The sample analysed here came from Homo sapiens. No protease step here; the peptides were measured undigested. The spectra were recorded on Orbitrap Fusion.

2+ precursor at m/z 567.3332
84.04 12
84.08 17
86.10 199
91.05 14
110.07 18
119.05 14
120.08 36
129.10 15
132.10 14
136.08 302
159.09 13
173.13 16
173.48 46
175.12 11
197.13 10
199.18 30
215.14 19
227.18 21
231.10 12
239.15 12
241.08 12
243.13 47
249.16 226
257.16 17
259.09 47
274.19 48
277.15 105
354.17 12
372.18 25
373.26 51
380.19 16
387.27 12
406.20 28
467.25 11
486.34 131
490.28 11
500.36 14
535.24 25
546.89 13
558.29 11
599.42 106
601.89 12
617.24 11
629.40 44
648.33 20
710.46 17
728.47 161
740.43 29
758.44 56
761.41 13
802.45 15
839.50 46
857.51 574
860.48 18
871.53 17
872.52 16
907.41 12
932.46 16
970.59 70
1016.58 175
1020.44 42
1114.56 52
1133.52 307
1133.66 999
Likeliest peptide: YLEEILVRV (99%)
Elemental formula: C53H88N12O15
Bonds covered: 8 of 8
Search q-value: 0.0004
From protein: RNA polymerase II subunit A C-terminal domain phosphatase (CTDP1, Q9Y5B0)
Organism: Homo sapiens
Observed mass: 1132.652 Da
Residues whose order the peaks leave open: none
Ions assigned:
84.04 12 imm E-H2O
84.08 17 ?
86.10 199 imm L/I
91.05 14 ?
110.07 18 ?
119.05 14 ?
120.08 36 ?
129.10 15 ?
132.10 14 ?
136.08 302 imm Y
159.09 13 ?
173.13 16 ?
173.48 46 ?
175.12 11 ?
197.13 10 ?
199.18 30 int IL-CO
215.14 19 int LE-CO
227.18 21 int IL
231.10 12 int EE-CO
239.15 12 ?
241.08 12 int EE-H2O
243.13 47 int LE
249.16 226 a2
257.16 17 y2-NH3
259.09 47 int EE
274.19 48 y2
277.15 105 b2
354.17 12 int LEE-H2O
372.18 25 int LEE
373.26 51 y3
380.19 16 ?
387.27 12 ?
406.20 28 b3
467.25 11 ?
486.34 131 y4
490.28 11 ?
500.36 14 ?
535.24 25 b4
546.89 13 ?
558.29 11 ?
599.42 106 y5
601.89 12 ?
617.24 11 ?
629.40 44 ?
648.33 20 b5
710.46 17 y6-H2O
728.47 161 y6
740.43 29 ?
758.44 56 ?
761.41 13 b6
802.45 15 ?
839.50 46 y7-H2O
857.51 574 y7
860.48 18 b7
871.53 17 ?
872.52 16 ?
907.41 12 ?
932.46 16 ?
970.59 70 y8
1016.58 175 b8
1020.44 42 ?
1114.56 52 ?
1133.52 307 ?
1133.66 999 prec